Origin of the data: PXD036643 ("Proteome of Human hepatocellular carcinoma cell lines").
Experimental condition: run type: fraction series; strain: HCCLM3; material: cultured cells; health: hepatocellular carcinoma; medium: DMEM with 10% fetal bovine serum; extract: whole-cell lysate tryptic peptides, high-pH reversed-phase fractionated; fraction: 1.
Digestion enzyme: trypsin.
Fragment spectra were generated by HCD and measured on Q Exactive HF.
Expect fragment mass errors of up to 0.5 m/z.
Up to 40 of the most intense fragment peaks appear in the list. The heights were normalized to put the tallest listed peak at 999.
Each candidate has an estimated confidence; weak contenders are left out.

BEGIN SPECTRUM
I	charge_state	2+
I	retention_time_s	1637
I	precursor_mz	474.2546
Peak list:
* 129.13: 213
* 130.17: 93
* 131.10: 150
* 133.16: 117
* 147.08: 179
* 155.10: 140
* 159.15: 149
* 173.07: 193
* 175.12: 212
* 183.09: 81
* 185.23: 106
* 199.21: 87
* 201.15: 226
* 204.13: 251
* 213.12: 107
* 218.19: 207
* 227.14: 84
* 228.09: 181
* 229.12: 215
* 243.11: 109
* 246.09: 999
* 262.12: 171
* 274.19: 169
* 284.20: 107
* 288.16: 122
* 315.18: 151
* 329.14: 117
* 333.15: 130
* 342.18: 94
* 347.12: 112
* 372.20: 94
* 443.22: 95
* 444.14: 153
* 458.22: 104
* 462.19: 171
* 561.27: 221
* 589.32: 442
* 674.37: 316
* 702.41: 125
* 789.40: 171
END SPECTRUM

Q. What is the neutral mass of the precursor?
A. 946.495 Da; that is (m/z − 1.00728) times 2.

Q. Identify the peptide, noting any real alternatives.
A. ASSLIEEAK
Probability correct: 0.90
Competing matches: n/a

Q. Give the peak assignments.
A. 147.08 y(1)+, 218.19 y(2)+, 347.12 y(3)+, 589.32 y(5)+, 702.41 y(6)+, 789.40 y(7)+, 159.15 b(2)+, 246.09 b(3)+, 129.13 y(1)-H2O+, 201.15 y(2)-NH3+, 329.14 y(3)-H2O+, 458.22 y(4)-H2O+, 228.09 b(3)-H2O+, 131.10 a(2)+